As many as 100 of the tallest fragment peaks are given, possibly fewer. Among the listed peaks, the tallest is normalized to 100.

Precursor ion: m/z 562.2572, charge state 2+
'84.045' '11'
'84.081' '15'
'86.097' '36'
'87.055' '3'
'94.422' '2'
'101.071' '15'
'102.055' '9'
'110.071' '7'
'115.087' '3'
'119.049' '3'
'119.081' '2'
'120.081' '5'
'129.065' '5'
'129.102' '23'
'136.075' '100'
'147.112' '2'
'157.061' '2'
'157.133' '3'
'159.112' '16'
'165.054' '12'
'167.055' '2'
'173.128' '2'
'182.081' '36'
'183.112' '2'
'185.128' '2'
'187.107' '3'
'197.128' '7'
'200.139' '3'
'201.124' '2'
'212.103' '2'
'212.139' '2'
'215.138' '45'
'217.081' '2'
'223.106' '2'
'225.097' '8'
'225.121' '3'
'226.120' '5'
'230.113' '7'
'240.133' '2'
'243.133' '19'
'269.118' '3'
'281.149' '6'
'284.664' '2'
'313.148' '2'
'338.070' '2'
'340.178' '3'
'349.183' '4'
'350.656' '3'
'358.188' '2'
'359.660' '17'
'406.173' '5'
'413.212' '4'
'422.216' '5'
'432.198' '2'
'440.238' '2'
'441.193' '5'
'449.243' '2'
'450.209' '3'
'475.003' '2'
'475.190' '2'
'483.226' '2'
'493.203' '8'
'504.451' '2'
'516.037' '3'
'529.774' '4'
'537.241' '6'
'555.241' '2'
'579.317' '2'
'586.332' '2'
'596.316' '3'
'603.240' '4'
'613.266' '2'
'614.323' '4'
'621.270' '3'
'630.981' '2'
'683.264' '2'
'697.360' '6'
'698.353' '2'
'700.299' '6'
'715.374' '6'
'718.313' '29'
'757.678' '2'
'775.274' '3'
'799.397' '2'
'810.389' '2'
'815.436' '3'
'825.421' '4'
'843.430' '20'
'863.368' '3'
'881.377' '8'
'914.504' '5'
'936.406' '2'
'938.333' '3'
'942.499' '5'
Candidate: EIYPQSHSY
Conf.: 0.99
Runners-up: none found
Mods: none
Calculated monoisotopic mass: 1122.4982 Da
Error: +1.5 ppm
Explained intensity: 55%
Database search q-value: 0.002
Source protein: B-cell differentiation antigen CD72 (CD72, P21854)
Position in protein: 273-281
Species: Homo sapiens
Neutral mass: 1122.500 Da
Assignments:
- 84.045: Imm-E-18
- 86.097: Imm-L/I
- 101.071: Imm-Q
- 102.055: a1
- 110.071: Imm-H
- 136.075: Imm-Y
- 182.081: y1
- 215.138: a2
- 225.097: internal SH
- 225.121: b2-18
- 226.120: internal PQ
- 243.133: b2
- 313.148: internal PQS
- 350.656: y6-18^2
- 359.660: y6^2
- 406.173: y3
- 441.193: y7^2
- 450.209: internal PQSH
- 475.190: y4-18
- 493.203: y4
- 537.241: internal PQSHS
- 621.270: y5
- 700.299: y6-18
- 863.368: y7-18
- 881.377: y7

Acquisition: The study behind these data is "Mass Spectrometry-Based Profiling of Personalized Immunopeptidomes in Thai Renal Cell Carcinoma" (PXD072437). Derived from Homo sapiens. Tissue pulverised and lysed; HLA class I complexes immunopurified with W6/32 antibody on Protein G; peptides eluted in 10% acetic acid; offline RP-HPLC into 11 pooled fractions; nano LC-MS/MS on Q Exactive, label-free. No digest: the peptides were measured without adding a protease. Source instrument: Q Exactive HF.